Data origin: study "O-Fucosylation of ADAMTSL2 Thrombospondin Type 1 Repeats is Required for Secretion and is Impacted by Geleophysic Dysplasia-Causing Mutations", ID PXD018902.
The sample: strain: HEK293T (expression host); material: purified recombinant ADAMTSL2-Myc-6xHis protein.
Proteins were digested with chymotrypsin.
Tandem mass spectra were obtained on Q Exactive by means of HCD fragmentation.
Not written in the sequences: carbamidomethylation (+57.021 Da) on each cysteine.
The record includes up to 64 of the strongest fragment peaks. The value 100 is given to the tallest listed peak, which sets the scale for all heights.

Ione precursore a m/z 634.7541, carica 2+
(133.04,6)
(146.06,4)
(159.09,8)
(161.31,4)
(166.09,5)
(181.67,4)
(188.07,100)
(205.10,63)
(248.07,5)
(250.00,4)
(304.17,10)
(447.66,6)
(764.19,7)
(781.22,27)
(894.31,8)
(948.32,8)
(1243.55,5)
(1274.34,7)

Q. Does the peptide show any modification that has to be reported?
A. No reportable modification.

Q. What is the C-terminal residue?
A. Residue: tryptophan (W).

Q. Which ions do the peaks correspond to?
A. 205.10 y1 | 304.17 y2 | 248.07 b2 | 781.22 b7 | 894.31 b8 | 764.19 b7-NH3 | 948.32 b9-NH3 | 133.04 C(cam) immonium | 159.09 W immonium

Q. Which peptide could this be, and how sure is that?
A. SCCSDGNIAVW [very high]

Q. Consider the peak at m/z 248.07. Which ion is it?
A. m/z 248.07 represents b2, namely the first 2 residues (SC), charge 1+.

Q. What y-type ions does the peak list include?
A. y1 and y2.

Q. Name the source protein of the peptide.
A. Transducin-like enhancer protein 1 (Tle1, Q62440), residues 591 to 601 (other genes whose proteins hold it: 2).